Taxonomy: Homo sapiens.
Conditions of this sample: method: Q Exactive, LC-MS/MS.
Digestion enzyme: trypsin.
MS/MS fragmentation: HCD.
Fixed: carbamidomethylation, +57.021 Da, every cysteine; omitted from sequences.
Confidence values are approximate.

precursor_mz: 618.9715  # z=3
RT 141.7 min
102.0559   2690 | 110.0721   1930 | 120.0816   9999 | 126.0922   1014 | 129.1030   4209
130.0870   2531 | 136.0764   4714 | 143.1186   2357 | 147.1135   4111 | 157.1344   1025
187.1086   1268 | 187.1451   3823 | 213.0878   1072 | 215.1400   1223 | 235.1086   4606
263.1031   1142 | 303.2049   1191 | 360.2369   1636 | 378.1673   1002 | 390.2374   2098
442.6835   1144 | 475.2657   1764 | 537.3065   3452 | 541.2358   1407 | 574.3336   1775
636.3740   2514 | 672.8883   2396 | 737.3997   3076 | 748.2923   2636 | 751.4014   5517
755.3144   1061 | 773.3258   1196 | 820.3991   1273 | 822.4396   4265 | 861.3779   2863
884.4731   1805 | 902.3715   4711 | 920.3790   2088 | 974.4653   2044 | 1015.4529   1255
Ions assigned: y(1) = 147.1135, y(3) = 303.2049, y(4) = 390.2374, y(5) = 537.3065, y(6) = 636.3740, y(7) = 751.4014, y(8) = 822.4396, b(8) = 920.3790, y(1)-H2O = 129.1030, y(1)-NH3 = 130.0870, y(4)-NH3^2+ = 187.1086, b(5)-H2O = 541.2358, b(7)-H2O = 773.3258, b(8)-H2O = 902.3715, b(9)-H2O = 1015.4529, a(1) = 102.0559, internal-FS = 235.1086, Imm-F = 120.0816
ID: EGSERMTELADVFSGVK
Conf.: 99%
Calculated mass: 1853.8829 Da
Precursor mass error: +5.2 ppm
From protein: WASH complex subunit 5 (WASHC5, Q12768)
Neutral mass: 1853.893 Da
Residues the ladder does not order: E1-E8, G15-V16